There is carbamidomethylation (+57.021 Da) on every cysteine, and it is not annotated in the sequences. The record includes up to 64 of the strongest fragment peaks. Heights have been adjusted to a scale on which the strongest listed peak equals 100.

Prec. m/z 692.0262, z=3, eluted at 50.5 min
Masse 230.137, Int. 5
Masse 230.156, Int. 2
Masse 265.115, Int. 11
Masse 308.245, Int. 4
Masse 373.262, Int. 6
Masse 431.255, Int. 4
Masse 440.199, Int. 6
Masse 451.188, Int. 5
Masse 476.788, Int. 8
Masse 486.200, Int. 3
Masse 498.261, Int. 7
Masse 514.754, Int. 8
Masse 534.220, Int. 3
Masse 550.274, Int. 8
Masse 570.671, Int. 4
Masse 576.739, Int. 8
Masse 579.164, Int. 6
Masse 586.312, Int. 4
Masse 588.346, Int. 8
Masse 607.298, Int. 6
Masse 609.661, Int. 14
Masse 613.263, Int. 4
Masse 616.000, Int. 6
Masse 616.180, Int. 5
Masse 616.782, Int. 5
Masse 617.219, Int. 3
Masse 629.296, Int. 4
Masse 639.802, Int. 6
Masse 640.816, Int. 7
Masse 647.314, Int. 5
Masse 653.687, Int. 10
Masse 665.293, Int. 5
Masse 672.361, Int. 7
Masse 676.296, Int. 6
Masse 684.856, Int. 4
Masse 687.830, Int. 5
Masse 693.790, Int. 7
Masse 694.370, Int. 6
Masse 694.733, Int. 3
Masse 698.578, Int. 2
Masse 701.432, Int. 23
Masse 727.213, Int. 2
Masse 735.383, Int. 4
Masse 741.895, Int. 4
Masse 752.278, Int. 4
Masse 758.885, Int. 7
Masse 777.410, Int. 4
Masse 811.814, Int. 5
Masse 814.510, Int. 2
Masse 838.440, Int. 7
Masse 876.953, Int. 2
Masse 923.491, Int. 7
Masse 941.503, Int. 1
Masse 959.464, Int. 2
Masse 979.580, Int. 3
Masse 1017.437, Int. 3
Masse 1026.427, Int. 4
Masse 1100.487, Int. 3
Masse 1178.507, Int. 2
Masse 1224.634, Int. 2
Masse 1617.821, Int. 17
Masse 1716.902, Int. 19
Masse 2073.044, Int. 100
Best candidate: DNKVTEYSADHIIIATGAR
Confidence: very likely, 90%
Mass error: +3.7 ppm | Backbone bonds with an ion: 7 of 18 | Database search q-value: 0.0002 | Precursor neutral mass: 2073.057 Da | Order not shown by the fragments: D1-K3, Y7-H11, I14-R19
Fragment ions:
Masse 230.137, Int. 5 <?>
Masse 230.156, Int. 2 <?>
Masse 265.115, Int. 11 <?>
Masse 308.245, Int. 4 <?>
Masse 373.262, Int. 6 <?>
Masse 431.255, Int. 4 <?>
Masse 440.199, Int. 6 <?>
Masse 451.188, Int. 5 <?>
Masse 476.788, Int. 8 <?>
Masse 486.200, Int. 3 <?>
Masse 498.261, Int. 7 <?>
Masse 514.754, Int. 8 <?>
Masse 534.220, Int. 3 <?>
Masse 550.274, Int. 8 <?>
Masse 570.671, Int. 4 <?>
Masse 576.739, Int. 8 <?>
Masse 579.164, Int. 6 <?>
Masse 586.312, Int. 4 <?>
Masse 588.346, Int. 8 <y6>
Masse 607.298, Int. 6 <?>
Masse 609.661, Int. 14 <?>
Masse 613.263, Int. 4 <?>
Masse 616.000, Int. 6 <?>
Masse 616.180, Int. 5 <?>
Masse 616.782, Int. 5 <?>
Masse 617.219, Int. 3 <?>
Masse 629.296, Int. 4 <?>
Masse 639.802, Int. 6 <?>
Masse 640.816, Int. 7 <?>
Masse 647.314, Int. 5 <?>
Masse 653.687, Int. 10 <?>
Masse 665.293, Int. 5 <?>
Masse 672.361, Int. 7 <?>
Masse 676.296, Int. 6 <?>
Masse 684.856, Int. 4 <?>
Masse 687.830, Int. 5 <?>
Masse 693.790, Int. 7 <?>
Masse 694.370, Int. 6 <y13^2>
Masse 694.733, Int. 3 <?>
Masse 698.578, Int. 2 <?>
Masse 701.432, Int. 23 <y7>
Masse 727.213, Int. 2 <?>
Masse 735.383, Int. 4 <?>
Masse 741.895, Int. 4 <?>
Masse 752.278, Int. 4 <?>
Masse 758.885, Int. 7 <y14^2>
Masse 777.410, Int. 4 <?>
Masse 811.814, Int. 5 <?>
Masse 814.510, Int. 2 <y8>
Masse 838.440, Int. 7 <?>
Masse 876.953, Int. 2 <?>
Masse 923.491, Int. 7 <?>
Masse 941.503, Int. 1 <?>
Masse 959.464, Int. 2 <?>
Masse 979.580, Int. 3 <?>
Masse 1017.437, Int. 3 <?>
Masse 1026.427, Int. 4 <?>
Masse 1100.487, Int. 3 <?>
Masse 1178.507, Int. 2 <?>
Masse 1224.634, Int. 2 <?>
Masse 1617.821, Int. 17 <y15>
Masse 1716.902, Int. 19 <y16>
Masse 2073.044, Int. 100 <?>

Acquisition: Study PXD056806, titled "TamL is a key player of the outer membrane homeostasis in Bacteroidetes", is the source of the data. The biological source of the sample is Flavobacterium johnsoniae. Sample details: medium: CYE medium. Protein digestion was performed with trypsin. Analysis was carried out on timsTOF Pro.